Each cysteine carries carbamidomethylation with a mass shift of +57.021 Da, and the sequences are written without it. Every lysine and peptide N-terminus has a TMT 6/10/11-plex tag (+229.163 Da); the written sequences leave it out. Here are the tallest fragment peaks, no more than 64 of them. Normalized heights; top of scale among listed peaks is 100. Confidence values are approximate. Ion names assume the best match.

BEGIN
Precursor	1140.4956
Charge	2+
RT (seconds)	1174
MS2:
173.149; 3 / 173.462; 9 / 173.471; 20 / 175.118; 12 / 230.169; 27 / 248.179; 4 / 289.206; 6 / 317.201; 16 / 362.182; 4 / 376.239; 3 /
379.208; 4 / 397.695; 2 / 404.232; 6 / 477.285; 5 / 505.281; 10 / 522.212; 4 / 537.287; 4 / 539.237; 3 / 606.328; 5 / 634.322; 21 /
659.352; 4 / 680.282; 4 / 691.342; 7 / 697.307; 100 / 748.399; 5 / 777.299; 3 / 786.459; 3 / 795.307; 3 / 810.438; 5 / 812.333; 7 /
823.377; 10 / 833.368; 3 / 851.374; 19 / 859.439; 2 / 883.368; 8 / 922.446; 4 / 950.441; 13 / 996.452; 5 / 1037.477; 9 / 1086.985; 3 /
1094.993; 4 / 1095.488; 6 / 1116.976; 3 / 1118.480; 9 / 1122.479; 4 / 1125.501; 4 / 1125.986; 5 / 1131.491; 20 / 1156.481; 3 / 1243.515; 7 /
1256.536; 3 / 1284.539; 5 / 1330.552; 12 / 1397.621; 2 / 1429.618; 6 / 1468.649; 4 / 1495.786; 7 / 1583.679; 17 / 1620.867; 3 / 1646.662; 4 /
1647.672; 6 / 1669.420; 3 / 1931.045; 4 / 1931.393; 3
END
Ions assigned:
175.118 → y1 +R
379.208 → y3 +GF
539.237 → y4 +C
697.307 → y6 +GT
812.333 → y7 +D
883.368 → y8 +A
996.452 → y9 +L
1156.481 → y10 +C
1243.515 → y11 +S
1330.552 → y12 +S
1429.618 → y13 +V
1646.662 → y15 +GC
317.201 → b1 +S
404.232 → b2 +S
505.281 → b3 +T
634.322 → b4 +E
691.342 → b5 +G
851.374 → b6 +C
950.441 → b7 +V
1037.477 → b8 +S
1284.539 → b10 +SC
1397.621 → b11 +L
1468.649 → b12 +A
1583.679 → b13 +D
362.182 → y3-NH3
522.212 → y4-NH3
680.282 → y6-NH3
795.307 → y7-NH3
833.368 → b6-H2O
289.206 → a1
376.239 → a2
477.285 → a3
606.328 → a4
823.377 → a6
922.446 → a7
1256.536 → a10
1131.491 → p-H2O 2+
230.169 → tag ion
1647.672 → y15 isotope
Peptide: SSTEGCVSSCLADGTCGFR [0.99]
Modifications: only the fixed ones
Chemical formula: C87[13C]4H147N26[15N]O35S3
Precursor mass error: -2.3 ppm
Intensity explained: 77%
Bonds covered: 16 of 18
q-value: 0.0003
Protein: Mannan endo-1,6-alpha-mannosidase (CTHT_0000200, G0RXS3)
Species: Chaetomium thermophilum
Order not shown by the fragments: G14-T15, G17-F18

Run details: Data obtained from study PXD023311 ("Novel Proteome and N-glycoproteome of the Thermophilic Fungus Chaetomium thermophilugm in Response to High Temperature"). Sample from Thermochaetoides thermophila. Experimental condition: strain: CGMCC 3.17990; material: mycelium; medium: CCM medium; time: 3 days growth; temperature: 30, 50 and 55 °C mixed in one TMT set; fraction: 12. The peptides come from proteins digested with trypsin. Mass spectrometer Q Exactive Plus, fragmentation HCD.